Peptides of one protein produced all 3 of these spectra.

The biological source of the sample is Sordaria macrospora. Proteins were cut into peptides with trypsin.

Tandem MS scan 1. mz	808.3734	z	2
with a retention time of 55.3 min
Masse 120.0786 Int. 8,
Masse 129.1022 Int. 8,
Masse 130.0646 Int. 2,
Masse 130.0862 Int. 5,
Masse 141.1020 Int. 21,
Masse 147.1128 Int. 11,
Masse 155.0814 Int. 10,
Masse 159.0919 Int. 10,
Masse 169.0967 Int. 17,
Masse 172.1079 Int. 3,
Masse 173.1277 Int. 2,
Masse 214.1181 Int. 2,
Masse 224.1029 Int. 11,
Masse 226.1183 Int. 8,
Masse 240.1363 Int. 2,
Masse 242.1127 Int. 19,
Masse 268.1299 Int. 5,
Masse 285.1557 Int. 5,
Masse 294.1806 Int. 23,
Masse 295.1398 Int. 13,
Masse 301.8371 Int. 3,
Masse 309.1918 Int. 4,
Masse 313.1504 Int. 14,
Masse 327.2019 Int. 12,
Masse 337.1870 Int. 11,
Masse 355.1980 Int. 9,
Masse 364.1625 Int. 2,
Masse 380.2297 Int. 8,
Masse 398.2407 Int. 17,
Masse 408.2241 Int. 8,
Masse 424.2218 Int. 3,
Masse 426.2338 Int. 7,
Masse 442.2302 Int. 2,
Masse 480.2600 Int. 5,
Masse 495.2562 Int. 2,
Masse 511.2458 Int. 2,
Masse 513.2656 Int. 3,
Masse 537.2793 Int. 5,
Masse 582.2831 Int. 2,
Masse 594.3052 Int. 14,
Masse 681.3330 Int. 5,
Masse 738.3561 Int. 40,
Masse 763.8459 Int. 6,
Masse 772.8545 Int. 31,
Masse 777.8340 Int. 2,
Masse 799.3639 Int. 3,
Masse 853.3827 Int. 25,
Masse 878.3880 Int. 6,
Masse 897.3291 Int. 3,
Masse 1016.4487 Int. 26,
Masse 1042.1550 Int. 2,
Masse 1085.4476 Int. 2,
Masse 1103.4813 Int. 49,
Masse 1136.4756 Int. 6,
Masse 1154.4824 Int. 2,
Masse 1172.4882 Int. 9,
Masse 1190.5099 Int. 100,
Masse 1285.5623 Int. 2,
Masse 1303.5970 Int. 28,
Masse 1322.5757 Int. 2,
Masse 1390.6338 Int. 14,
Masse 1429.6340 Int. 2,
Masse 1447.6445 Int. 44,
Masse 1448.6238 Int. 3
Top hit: APGSLSSYDGSGGWFK
Confidence in the match: high, 99%
Alternatives: -
Fragment assignments:
  120.0786 Imm-F
  129.1022 y1-H2O
  130.0862 y1-NH3
  141.1020 a2
  147.1128 y1
  155.0814 internal-PG
  159.0919 Imm-W
  169.0967 b2
  224.1029 internal-PGS-H2O
  226.1183 b3
  242.1127 internal-PGS
  285.1557 a4
  294.1806 y2
  295.1398 b4-H2O
  313.1504 b4
  355.1980 internal-PGSL
  398.2407 a5
  408.2241 b5-H2O
  426.2338 b5
  442.2302 internal-PGSLS
  480.2600 y3
  495.2562 b6-H2O
  513.2656 b6
  537.2793 y4
  582.2831 b7-H2O
  594.3052 y5
  681.3330 y6
  738.3561 y7
  763.8459 y15-H2O 2+
  772.8545 y15 2+
  799.3639 precursor-H2O 2+
  853.3827 y8
  878.3880 b9
  1016.4487 y9
  1103.4813 y10
  1136.4756 b13
  1190.5099 y11
  1303.5970 y12
  1390.6338 y13
  1429.6340 y14-H2O
  1447.6445 y14

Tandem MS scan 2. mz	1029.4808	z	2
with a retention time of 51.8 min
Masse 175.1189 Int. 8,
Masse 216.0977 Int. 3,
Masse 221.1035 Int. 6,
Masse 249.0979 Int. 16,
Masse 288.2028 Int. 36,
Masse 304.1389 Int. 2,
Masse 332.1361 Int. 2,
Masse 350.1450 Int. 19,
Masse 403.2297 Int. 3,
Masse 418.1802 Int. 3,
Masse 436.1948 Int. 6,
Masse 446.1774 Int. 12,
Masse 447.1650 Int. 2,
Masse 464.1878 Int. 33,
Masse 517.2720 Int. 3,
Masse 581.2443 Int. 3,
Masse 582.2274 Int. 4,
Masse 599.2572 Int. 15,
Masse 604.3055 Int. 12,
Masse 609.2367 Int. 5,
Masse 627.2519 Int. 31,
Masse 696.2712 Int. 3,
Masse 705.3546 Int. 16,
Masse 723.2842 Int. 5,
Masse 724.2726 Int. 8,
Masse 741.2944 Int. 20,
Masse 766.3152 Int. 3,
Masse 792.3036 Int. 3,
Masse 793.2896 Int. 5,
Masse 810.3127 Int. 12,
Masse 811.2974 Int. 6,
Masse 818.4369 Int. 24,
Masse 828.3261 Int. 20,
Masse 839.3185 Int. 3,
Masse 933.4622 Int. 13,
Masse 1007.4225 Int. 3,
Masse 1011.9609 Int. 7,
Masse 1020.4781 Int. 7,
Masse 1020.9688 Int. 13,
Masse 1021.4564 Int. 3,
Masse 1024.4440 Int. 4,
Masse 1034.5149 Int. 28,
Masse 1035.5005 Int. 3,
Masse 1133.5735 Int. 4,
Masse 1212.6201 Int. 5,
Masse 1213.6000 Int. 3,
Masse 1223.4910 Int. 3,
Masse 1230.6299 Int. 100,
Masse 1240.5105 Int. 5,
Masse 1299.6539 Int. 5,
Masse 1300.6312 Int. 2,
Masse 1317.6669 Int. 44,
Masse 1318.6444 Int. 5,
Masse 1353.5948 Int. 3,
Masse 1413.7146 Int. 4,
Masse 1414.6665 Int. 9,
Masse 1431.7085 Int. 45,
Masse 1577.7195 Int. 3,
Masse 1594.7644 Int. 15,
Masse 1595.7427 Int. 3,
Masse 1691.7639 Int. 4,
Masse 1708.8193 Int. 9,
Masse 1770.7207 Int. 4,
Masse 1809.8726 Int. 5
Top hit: [Gln->pyro-Glu]-QHTNYNSPVTDLTSNDLR
Confidence in the match: high, 99%
Alternatives: -
Fragment assignments:
  175.1189 y1
  216.0977 internal-TN
  221.1035 a2
  249.0979 b2
  288.2028 y2
  332.1361 b3-H2O
  350.1450 b3
  403.2297 y3
  436.1948 a4
  446.1774 b4-H2O
  447.1650 b4-NH3
  464.1878 b4
  517.2720 y4
  599.2572 a5
  604.3055 y5
  609.2367 b5-H2O
  627.2519 b5
  705.3546 y6
  723.2842 b6-H2O
  724.2726 b6-NH3
  741.2944 b6
  810.3127 b7-H2O
  811.2974 b7-NH3
  818.4369 y7
  828.3261 b7
  933.4622 y8
  1007.4225 b9-NH3
  1020.4781 precursor-H2O 2+
  1020.9688 precursor-NH3 2+
  1024.4440 b9
  1034.5149 y9
  1133.5735 y10
  1212.6201 y11-H2O
  1213.6000 y11-NH3
  1223.4910 b11-NH3
  1230.6299 y11
  1240.5105 b11
  1299.6539 y12-H2O
  1300.6312 y12-NH3
  1317.6669 y12
  1353.5948 b12
  1414.6665 y13-NH3
  1431.7085 y13
  1594.7644 y14
  1708.8193 y15
  1809.8726 y16

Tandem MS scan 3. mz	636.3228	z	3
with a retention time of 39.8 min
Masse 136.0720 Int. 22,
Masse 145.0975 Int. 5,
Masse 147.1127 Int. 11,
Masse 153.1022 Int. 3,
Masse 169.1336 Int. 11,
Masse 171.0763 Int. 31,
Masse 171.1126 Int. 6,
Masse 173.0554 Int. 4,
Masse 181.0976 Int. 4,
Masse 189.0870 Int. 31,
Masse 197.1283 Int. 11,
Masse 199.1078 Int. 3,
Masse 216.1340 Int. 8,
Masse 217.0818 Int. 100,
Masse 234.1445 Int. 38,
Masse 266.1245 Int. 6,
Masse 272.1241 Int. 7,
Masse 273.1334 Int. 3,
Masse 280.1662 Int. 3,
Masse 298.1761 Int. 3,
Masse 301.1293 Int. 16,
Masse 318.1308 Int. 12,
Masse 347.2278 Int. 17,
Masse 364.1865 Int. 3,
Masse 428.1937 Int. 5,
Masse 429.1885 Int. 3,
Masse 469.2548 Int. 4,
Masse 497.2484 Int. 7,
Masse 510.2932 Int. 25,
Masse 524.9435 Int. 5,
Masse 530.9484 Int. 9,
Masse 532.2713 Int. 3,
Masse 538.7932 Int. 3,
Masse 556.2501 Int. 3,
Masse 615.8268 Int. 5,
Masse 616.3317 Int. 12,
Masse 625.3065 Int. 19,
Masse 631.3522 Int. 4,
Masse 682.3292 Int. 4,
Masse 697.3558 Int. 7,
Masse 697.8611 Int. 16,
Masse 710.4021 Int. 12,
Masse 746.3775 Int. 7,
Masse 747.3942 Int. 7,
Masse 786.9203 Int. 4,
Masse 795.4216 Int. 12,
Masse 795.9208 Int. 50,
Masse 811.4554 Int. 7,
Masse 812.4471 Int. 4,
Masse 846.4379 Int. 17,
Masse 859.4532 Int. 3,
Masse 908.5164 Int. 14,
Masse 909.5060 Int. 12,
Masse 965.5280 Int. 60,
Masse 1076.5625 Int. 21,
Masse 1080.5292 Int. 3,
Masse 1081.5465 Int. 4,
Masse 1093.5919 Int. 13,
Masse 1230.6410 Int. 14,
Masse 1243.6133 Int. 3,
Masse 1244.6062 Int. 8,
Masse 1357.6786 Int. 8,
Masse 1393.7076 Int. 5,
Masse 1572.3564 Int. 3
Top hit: TDTPVYHQGPTSIYLSK
Confidence in the match: high, 99%
Alternatives: -
Fragment assignments:
  147.1127 y1
  169.1336 internal-PV-CO
  171.1126 internal-TP-CO
  181.0976 internal-TP-H2O
  189.0870 a2
  197.1283 internal-PV
  199.1078 internal-TP
  216.1340 y2-H2O
  217.0818 b2
  234.1445 y2
  266.1245 internal-HQ
  273.1334 internal-YH-CO
  280.1662 internal-TPV-H2O
  298.1761 internal-TPV
  301.1293 internal-YH
  318.1308 b3
  347.2278 y3
  364.1865 internal-SIY
  429.1885 internal-YHQ
  497.2484 internal-PVYH
  510.2932 y4
  538.7932 y10-NH3 2+
  615.8268 y11 2+
  625.3065 internal-PVYHQ
  682.3292 internal-PVYHQG
  697.3558 y12 2+
  710.4021 y6
  795.4216 y14 2+
  811.4554 y7
  908.5164 y8
  965.5280 y9
  1076.5625 y10-NH3
  1093.5919 y10
  1230.6410 y11
  1393.7076 y12

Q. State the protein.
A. lytic cellulose monooxygenase (C4-dehydrogenating) (SMACR_01515, A0A8S8Z9X5).

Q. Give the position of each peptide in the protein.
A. QHTNYNSPVTDLTSNDLR (39-56), TDTPVYHQGPTSIYLSK (81-97), APGSLSSYDGSGGWFK (98-113).

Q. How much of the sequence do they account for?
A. Sequence coverage is 17% (51 of 300 residues).